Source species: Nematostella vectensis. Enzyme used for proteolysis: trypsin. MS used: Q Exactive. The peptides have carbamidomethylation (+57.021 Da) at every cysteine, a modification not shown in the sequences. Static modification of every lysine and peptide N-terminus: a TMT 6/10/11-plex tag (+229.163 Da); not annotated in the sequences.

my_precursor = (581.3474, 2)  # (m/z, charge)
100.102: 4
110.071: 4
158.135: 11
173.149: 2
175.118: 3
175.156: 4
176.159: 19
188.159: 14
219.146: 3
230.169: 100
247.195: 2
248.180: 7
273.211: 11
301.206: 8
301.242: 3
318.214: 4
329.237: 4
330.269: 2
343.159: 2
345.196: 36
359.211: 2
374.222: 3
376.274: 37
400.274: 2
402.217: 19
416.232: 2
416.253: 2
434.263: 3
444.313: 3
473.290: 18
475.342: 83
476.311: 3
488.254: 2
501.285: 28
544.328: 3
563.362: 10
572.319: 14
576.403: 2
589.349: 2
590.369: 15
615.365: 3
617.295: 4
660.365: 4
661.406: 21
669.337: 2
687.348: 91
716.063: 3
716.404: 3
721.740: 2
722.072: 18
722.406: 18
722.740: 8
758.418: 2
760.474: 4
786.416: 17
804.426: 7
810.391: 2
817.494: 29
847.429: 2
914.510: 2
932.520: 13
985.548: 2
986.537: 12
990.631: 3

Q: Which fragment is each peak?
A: y1 +K (376.274); y2 +V (475.342); y3 +D (590.369); y4 +A (661.406); y5 +V (760.474); y6 +G (817.494); b1 +D (345.196); b2 +G (402.217); b3 +V (501.285); b4 +A (572.319); b5 +D (687.348); b6 +V (786.416); b5-H2O (669.337); a2 (374.222); a3 (473.290); a4 (544.328); a6 (758.418); internal-GVAD (343.159); cleaved tag (230.169)

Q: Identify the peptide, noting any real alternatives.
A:
* DGVADVK 99%

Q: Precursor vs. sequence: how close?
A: The deviation from the calculated m/z of 581.3476 is -0.4 ppm.

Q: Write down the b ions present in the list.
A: b1, b2, b3, b4, b5 and b6.

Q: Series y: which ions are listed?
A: y1, y2, y3, y4, y5 and y6.

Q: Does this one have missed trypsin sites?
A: It has none.